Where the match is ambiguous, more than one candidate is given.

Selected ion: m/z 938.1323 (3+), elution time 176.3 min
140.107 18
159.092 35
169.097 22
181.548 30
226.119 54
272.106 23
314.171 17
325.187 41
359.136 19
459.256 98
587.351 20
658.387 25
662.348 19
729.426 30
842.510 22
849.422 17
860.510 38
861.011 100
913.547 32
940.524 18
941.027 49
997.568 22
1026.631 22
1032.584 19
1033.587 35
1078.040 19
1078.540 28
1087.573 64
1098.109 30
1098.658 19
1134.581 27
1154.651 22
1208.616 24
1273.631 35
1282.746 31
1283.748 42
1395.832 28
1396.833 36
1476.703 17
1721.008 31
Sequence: WGDSVLLVDLTHEEMPQSIVEATSR (confidence 0.90)
Formula: C122H194N32O42S; Calculated mass: 2811.3749 Da; Matched intensity: 18%; Observed mass: 2811.375 Da
Ions assigned: 662.348 is y6; 1087.573 is y10; 1476.703 is y13; 1078.040 is y19^2+; 1134.581 is y20^2+; 359.136 is b3; 159.092 is imm. W; 1078.540 is y19^2+ isotope
Further peaks fit a co-eluting peptide: MSASQLEALC[+57.0215]PQVINAALALAAKPQSK/3 at m/z 937.50, with 459.256 is y4; 587.351 is y5; 658.387 is y6; 729.426 is y7; 842.510 is y8; 913.547 is y9; 1026.631 is y10; 1282.746 is y13; 1395.832 is y14

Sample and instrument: The study covers Escherichia coli and Homo sapiens. Sample conditions: strain: A549; material: cells; treatment: no fixation; dose: 1 mM labeling reagent; time: 30 min labeling; medium: Ham's F-12K with 10% FBS. The proteins underwent trypsin digestion. The mass spectrometer used was Orbitrap Eclipse, with HCD as the fragmentation method.